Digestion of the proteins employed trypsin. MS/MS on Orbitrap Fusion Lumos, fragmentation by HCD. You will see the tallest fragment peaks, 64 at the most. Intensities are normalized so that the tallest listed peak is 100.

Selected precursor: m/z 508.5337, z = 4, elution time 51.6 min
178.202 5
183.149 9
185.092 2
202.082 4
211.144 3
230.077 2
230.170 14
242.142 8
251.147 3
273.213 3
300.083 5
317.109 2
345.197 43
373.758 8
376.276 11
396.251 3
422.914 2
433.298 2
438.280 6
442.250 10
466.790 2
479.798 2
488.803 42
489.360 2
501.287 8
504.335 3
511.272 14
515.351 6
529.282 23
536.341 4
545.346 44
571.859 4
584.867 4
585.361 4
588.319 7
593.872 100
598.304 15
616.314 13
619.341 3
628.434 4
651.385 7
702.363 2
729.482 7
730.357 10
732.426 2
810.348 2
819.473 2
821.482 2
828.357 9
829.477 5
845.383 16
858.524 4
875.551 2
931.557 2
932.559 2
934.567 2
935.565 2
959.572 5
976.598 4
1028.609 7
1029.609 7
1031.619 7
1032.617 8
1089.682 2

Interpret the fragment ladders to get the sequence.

The precursor sits at m/z 508.5337 with charge 4+, so the neutral mass is 2030.106 Da.

y series (read from the C-terminus; start 19.018, water plus a proton):
y1 376.276: +357.258 = K(+229.16)
y? 875.551: +499.275 = an unread stretch
y? 976.598: +101.047 = T
y? 1089.682: +113.084 = L/I
From: last y ion; to: whole peptide (MH+); difference: 941.43 = an unread stretch

b-ion ladder, read starting at the N-terminus, from a single proton (1.007):
b1 345.197: +344.190 = D with the terminal +229.16
b2 442.250: +97.053 = P
b3 529.282: +87.032 = S
b4 616.314: +87.032 = S
b5 730.357: +114.043 = N
b6 845.383: +115.026 = D

Between the cleavages of b 845.383 and y 1089.682, by the precursor mass: 97.06 = P

What the steps support is [TMT6plex]-DPSSNDPLT[499.275 Da]K[TMT6plex]; they leave the rest open. Each L may be isoleucine.

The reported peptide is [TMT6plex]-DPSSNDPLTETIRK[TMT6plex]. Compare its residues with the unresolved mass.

The gap of 499.275 is ETIR, calculated 499.275.
Total: 2030.105 Da calculated, 2030.106 Da from the precursor.

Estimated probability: 99%
Fragment assignments: int(PL-CO) (183.149); int(PS) (185.092); int(SN) (202.082); int(PL) (211.144); int(ND) (230.077); intact tag (230.170); int(SND) (317.109); b1 (345.197); y4++ (373.758); y1 (376.276); y8+++ (396.251); y5++ (438.280); b2 (442.250); y6-H2O++ (479.798); y6++ (488.803); a3 (501.287); b3-H2O (511.272); y2-NH3 (515.351); b3 (529.282); y7-H2O++ (536.341); y7++ (545.346); y8-H2O++ (584.867); y8-NH3++ (585.361); a4 (588.319); y8++ (593.872); b4-H2O (598.304); b4 (616.314); y3-NH3 (628.434); y9++ (651.385); a5 (702.363); y4-NH3 (729.482); b5 (730.357); b6-NH3 (828.357); b6 (845.383); y5-NH3 (858.524); y5 (875.551); y6-NH3 (959.572); y6 (976.598); y7 (1089.682)